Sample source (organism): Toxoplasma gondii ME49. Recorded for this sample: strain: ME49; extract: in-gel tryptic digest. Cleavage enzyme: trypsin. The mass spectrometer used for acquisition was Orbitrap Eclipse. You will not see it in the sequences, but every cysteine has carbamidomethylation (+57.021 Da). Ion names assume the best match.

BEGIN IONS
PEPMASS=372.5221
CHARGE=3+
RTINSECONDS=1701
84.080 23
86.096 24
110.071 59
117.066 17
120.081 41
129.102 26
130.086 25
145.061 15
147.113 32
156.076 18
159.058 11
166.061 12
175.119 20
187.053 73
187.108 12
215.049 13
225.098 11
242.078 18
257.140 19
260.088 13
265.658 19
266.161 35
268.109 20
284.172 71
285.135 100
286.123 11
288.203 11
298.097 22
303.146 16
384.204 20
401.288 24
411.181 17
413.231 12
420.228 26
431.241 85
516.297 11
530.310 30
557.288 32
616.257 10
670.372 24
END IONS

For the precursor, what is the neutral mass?
1114.544 Da; that is (m/z − 1.00728) times 3.

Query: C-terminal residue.
Lysine, i.e. K.

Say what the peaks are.
147.113 = y_1, 420.228 = y_3, 557.288 = y_4, 670.372 = y_5, 145.061 = b_2, 129.102 = y_1-18, 130.086 = y_1-17, 117.066 = a_2, 242.078 = internal GSD-18, 260.088 = internal GSD, 411.181 = internal LHC, 84.080 = imm. K-17, 86.096 = imm. L/I, 110.071 = imm. H

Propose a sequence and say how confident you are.
SGSDVLHCLK (confidence 99%)

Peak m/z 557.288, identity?
That's y_4 at m/z 557.288, in other words the last 4 residues (HCLK), charge 1+.

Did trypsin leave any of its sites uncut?
No missed sites.

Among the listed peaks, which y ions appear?
y1, y3, y4 and y5.

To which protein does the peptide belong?
Rhoptry neck protein RON1 (RON1, A0A125YHF5), residues 327 to 336.